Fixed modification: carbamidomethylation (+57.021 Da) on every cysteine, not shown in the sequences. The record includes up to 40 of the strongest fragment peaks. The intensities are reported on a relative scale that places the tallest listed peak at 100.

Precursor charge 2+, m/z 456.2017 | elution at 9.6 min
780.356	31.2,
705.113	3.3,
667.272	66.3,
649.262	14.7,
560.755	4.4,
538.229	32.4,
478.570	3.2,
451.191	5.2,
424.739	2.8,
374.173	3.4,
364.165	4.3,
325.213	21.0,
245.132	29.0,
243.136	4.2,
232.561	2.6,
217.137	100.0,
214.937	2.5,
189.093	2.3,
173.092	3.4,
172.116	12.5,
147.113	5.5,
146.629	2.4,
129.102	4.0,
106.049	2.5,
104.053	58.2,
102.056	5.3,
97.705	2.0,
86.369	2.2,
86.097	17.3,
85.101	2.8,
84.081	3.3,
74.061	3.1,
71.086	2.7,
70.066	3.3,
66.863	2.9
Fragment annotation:
y(1) +K: 147.113
y(3) +GC: 364.165
y(5) +SS: 538.229
y(6) +E: 667.272
y(7) +L: 780.356
b(2) +ML: 245.132
b(3) +E: 374.173
y(1)-H2O: 129.102
y(6)-H2O: 649.262
a(2): 217.137
int LE: 243.136
K-NH3 immonium: 84.081
L/I immonium: 86.097
E immonium: 102.056
M immonium: 104.053
Best candidate: MLESSGCK
Certainty: near certain, 99%
Mods: only the fixed ones; Chemical formula: C35H62N10O14S2; Monoisotopic mass: 910.3888 Da; Precursor mass error: +0.0 ppm; Share of listed intensity explained: 81%; Species: Homo sapiens; Observed mass: 910.389 Da; Order taken from the database: G6-C7

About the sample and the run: organism=Homo sapiens. The sample: strain: U2OS; extract: His10-SUMO-2 conjugate purification (denaturing). For digestion, trypsin was used. Frag. method: HCD.